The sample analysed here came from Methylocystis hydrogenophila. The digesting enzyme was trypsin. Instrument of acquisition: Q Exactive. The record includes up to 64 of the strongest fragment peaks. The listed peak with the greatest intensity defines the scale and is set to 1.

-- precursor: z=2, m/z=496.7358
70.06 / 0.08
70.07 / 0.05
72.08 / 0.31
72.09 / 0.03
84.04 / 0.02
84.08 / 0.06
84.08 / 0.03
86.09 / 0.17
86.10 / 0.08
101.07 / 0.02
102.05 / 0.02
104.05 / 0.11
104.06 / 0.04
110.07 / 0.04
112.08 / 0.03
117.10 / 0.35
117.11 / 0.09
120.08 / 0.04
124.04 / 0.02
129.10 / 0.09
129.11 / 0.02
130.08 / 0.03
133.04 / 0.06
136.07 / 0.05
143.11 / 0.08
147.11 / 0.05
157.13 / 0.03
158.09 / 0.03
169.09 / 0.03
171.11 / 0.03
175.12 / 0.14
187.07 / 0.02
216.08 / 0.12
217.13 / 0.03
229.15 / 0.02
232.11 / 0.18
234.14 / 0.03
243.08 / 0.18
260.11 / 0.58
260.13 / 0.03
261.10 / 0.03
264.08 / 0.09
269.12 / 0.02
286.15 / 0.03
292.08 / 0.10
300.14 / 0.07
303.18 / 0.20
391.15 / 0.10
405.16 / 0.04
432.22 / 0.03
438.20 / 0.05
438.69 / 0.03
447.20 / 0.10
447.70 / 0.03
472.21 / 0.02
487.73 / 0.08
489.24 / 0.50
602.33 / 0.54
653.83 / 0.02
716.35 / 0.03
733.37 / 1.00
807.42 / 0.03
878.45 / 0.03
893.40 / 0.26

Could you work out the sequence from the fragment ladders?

The precursor, m/z 496.7358 with charge state 2+, has neutral mass 991.457 Da.

y ladder from the C-terminus, baseline water + proton = 19.018:
y2 303.18: +284.16 = possibly Q + R
y3 432.22: +129.04 = E
y4 489.24: +57.02 = G
y5 602.33: +113.09 = L/I
y6 733.37: +131.04 = M
y7 893.40: +160.03 = C(+57.02)
Step from the last y ion to MH+: 99.06 = V

The b series is read from the N-terminus and starts from a proton (1.007):
b2 260.11: +259.10 = possibly C(+57.02) + V, or M + Q
b3 391.15: +131.04 = M

Putting the steps together: VC[+57.0215]MLGE<gap 284.16>. This is not a full sequence. L = Leu or Ile.

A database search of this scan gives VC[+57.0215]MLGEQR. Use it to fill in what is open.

284.16 = QR (calculated 284.160)
The peptide's calculated mass is 991.458 Da.

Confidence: 0.99
Assignments:
- imm(E-H2O), 84.04
- imm(L/I), 86.09
- imm(M), 104.05
- b2, 260.11
- int. C[+57.0215]M-CO, 264.08
- y2-NH3, 286.15
- int. C[+57.0215]M, 292.08
- y2, 303.18
- b3, 391.15
- int. C[+57.0215]ML, 405.16
- y3, 432.22
- y7-H2O^2, 438.20
- y7-NH3^2, 438.69
- y7^2, 447.20
- y4-NH3, 472.21
- p-H2O^2, 487.73
- y4, 489.24
- y5, 602.33
- y6-NH3, 716.35
- y6, 733.37
- y7, 893.40